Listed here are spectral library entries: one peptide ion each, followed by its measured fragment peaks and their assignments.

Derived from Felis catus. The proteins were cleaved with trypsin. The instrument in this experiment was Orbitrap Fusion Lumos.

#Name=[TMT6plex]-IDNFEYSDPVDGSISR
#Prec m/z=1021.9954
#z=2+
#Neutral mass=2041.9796
Peak m/z  Abund  Ion
100.572  3
101.693  3
112.087  4  imm R-17
114.311  3
136.075  5  imm Y
138.054  12
144.789  4
161.720  4
168.065  7
169.133  4
173.606  4
175.118  11  y1
176.159  4
230.170  22  cleaved tag
245.124  5  y2-17
298.545  5
315.259  5  a1
319.922  5
343.253  10  b1
351.412  5
369.297  5
400.446  5
426.924  4
447.314  5
458.280  29  b2
463.028  5
488.572  5
519.287  64  y5
572.323  16  b3
691.394  8  a4
708.147  5
719.390  8  b4
830.434  100  y8
848.433  20  b5
880.427  7
1011.493  9  b6
1213.552  45  b8
1324.598  6  y12
1585.701  7  y14
1598.780  5
1944.578  6
Assignment confidence: 0.99

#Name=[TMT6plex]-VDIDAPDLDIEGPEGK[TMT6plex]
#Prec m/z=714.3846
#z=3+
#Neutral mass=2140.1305
Peak m/z  Abund  Ion
110.071  3
120.080  5
155.081  8  GP internal
199.107  8  PE-28 internal
201.122  8  DI-28 internal
213.086  20  PD internal
227.101  6  PE internal
229.117  3  DI internal
230.169  28  cleaved tag
243.133  4  IE internal
263.105  3
284.123  4  DAP internal
298.176  3
301.243  4  a1
321.193  3  y4-18^2
326.169  4  PDL internal
328.112  3
329.237  17  b1
330.198  19  y4^2
343.253  6
358.709  4  y5^2
376.274  25  y1
400.273  3
433.296  58  y2
441.196  42  PDLD internal
442.320  7
443.324  12
444.264  18  b2
457.295  3
463.305  3
528.414  3
544.328  21  y3-18
555.407  5
556.408  15
557.348  7  b3
562.338  28  y3
587.369  14
615.364  62
625.429  17
630.344  6
636.357  3
642.441  4
643.439  46
659.391  48  y4
668.470  5
672.375  67  b4
686.437  19
686.493  3
696.466  20
716.412  63  y5
742.412  3
743.413  100  b5
801.452  3
827.442  10  y6-18
845.454  41  y6
916.506  4
955.490  39  b7
997.479  4
1068.579  5  b8
1183.600  66  b9
1296.679  4  b10
1425.723  3  b11
1458.860  3
1482.744  3  b12
Assignment confidence: 0.99

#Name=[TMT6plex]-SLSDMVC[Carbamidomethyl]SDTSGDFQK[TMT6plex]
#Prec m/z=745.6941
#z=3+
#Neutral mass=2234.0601
Peak m/z  Abund  Ion
104.053  7  imm M
110.071  10
117.634  4
120.080  16  imm F
125.268  4
133.043  24  imm C(cam)
160.237  5
161.092  5
165.069  6
167.315  5
170.055  5
178.240  9
181.097  5
197.731  5
204.079  6
230.170  43  cleaved tag
248.180  15
286.103  8
310.435  6
345.084  7  C[Carbamidomethyl]SD-18 internal
357.989  5
363.095  11  C[Carbamidomethyl]SD internal
370.738  5
376.218  40
376.275  68  y1
382.195  7
385.068  6
385.732  6
411.754  12
424.228  6
425.753  18
462.256  6
475.342  15
487.310  10  y2-17
492.698  6
499.406  6
504.335  27  y2
516.805  32
525.807  11
632.345  71  b4
651.403  32  y3
687.423  29
718.400  6
720.341  26
723.420  6
751.429  7
763.384  100  b5
766.428  14  y4
767.914  8
823.450  34  y5
850.493  9
862.453  64  b6
910.478  24  y6
930.482  15
931.477  31
944.504  30
945.480  8
994.463  8
1022.489  16  b7
1078.516  8
1109.511  12  b8
1376.193  6
Assignment confidence: 0.99

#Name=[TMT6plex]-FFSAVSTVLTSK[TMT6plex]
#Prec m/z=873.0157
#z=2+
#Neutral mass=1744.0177
Peak m/z  Abund  Ion
120.080  4  imm F
159.132  3
175.118  5
176.159  6
182.017  3
188.159  5
193.555  3
230.169  100  cleaved tag
247.749  4
251.557  3
267.780  4
288.154  4  VST internal
315.259  4
343.254  5
345.803  4
349.243  27  a1
376.275  31  y1
377.238  52  b1
442.322  7
463.307  35  y2
467.253  5
489.358  6
496.310  11  a2
514.470  4
524.306  36  b2
564.063  4
564.354  43  y3
583.343  8  a3
611.338  41  b3
654.380  18  a4
664.364  11  b4-18
677.297  7
677.438  46  y4
682.375  63  b4
682.437  5
714.734  7
727.996  3
741.470  8
753.447  16  a5
776.507  13  y5
781.443  49  b5
850.462  6  b6-18
851.002  9
855.004  7
864.010  20  parent-18^2
868.474  27  b6
877.553  17  y6
941.526  9  a7
946.570  7  y7-18
951.513  29  b7-18
964.586  55  y7
969.522  27  b7
1050.577  20  b8-18
1063.655  22  y8
1068.591  16  b8
1134.691  14  y9
1181.676  25  b9
1221.724  20  y10
1282.721  9  b10
1368.792  18  y11
1374.825  4
1515.845  11
1586.894  51
1590.895  13
Assignment confidence: 0.99

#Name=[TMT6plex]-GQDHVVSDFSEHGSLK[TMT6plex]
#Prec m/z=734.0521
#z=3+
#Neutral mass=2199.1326
Peak m/z  Abund  Ion
104.471  8
106.357  9
108.024  9
110.071  69  imm H
115.141  8
119.275  9
146.641  10
153.965  13
230.169  35  cleaved tag
234.681  13
293.026  13
302.149  14
320.173  38
334.171  58  b4^2
344.310  12
375.314  13
376.275  29  y1
383.705  55  b5^2
385.738  46  y5^2
397.968  14
489.359  25  y2
530.275  43  b3
534.268  42  b8^2
576.389  27  y3
633.411  100  y4
667.336  32  b4
728.053  14  parent-18^3
766.401  26  b5
770.471  32  y5
865.476  17  b6
1067.536  28  b8
1222.303  15
1253.066  15
1345.813  15
1430.671  27  b11
1489.562  15
Assignment confidence: 0.99

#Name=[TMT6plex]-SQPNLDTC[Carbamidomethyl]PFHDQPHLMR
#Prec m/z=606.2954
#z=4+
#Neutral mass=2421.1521
Peak m/z  Abund  Ion
110.071  15  imm H
119.081  7
133.042  13  imm C(cam)
167.081  7
175.118  10  y1
178.237  7
209.136  4
212.102  11  PN internal
217.133  8
230.169  13  cleaved tag
249.148  9
253.092  7  HD internal
280.165  8
285.133  6  FH internal
306.170  11
313.711  5
317.201  16  b1
328.681  6
334.228  8
354.198  4
359.101  4
376.275  8
398.223  6
405.157  5  C[Carbamidomethyl]PF internal
417.265  11  a2
419.242  8  y3
423.185  10
427.247  6  b2-18
445.259  100  b2
473.329  4
489.356  5
497.213  8  PFHD internal
497.290  4
517.252  24  y8^2
556.298  7  y4
590.786  14  y9^2
595.779  10
625.275  5  PFHDQ internal
626.415  4
628.360  5  a4
639.313  42  y10^2
653.352  42  y5
656.354  43  b4
703.347  4
710.323  4  y11-18^2
719.326  15  y11^2
758.289  4
764.385  8  y6-17
769.437  9  b5
769.851  12  y12^2
781.410  34  y6
818.857  5  y13-17^2
827.364  15  y13^2
831.399  8
867.435  9  b6-17
883.903  5  y14^2
884.464  8  b6
896.437  31  y7
930.469  7
968.489  4  b7-17
1033.496  22  y8
1053.585  7
1180.562  8  y9
1277.616  23  y10
Assignment confidence: 0.99